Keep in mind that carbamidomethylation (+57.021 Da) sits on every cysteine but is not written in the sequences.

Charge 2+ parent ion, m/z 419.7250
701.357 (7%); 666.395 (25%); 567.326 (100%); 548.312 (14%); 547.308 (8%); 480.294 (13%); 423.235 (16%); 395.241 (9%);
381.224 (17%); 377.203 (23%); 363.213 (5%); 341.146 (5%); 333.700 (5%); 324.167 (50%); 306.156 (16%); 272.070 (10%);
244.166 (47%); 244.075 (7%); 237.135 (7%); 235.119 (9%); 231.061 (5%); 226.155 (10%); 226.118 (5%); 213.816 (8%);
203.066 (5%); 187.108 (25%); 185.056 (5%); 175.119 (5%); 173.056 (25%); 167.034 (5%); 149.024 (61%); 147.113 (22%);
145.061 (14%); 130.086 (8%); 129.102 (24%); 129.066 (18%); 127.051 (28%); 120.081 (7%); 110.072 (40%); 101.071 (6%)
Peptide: GDVSVHPK
ID confidence: 0.99
Modifications: none
Elemental formula: C36H59N11O12
Monoisotopic mass: 837.4345 Da
Explained intensity: 67%
Backbone bonds with an ion: 6 of 7
From protein: Pentraxin family member (LOC108699572, A0A1L8FBR3)
Position in protein: 211-218
Assignments:
ion	m/z
y1	147.113
y2	244.166
y3	381.224
y4	480.294
y5	567.326
y6	666.395
y6 2+	333.700
b2	173.056
y1-H2O	129.102
y1-NH3	130.086
y2-H2O	226.155
y3-H2O	363.213
b4-H2O	341.146
a2	145.061
int. VS	187.108
int. HP	235.119
int. VH	237.135
int. SVH-H2O	306.156
int. SVH	324.167
int. VSVH	423.235
immonium H	110.072

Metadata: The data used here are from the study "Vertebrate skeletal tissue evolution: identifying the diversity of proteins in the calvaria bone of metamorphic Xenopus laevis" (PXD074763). Taxonomy: Xenopus laevis. Conditions of this sample: material: calvaria bone (frontoparietal); time: stage NF60 (metamorphic tadpole). Protease: trypsin. Spectra were acquired on Q Exactive HF-X. Processing: isotope clusters collapsed and converted to charge 1; other peaks left as measured.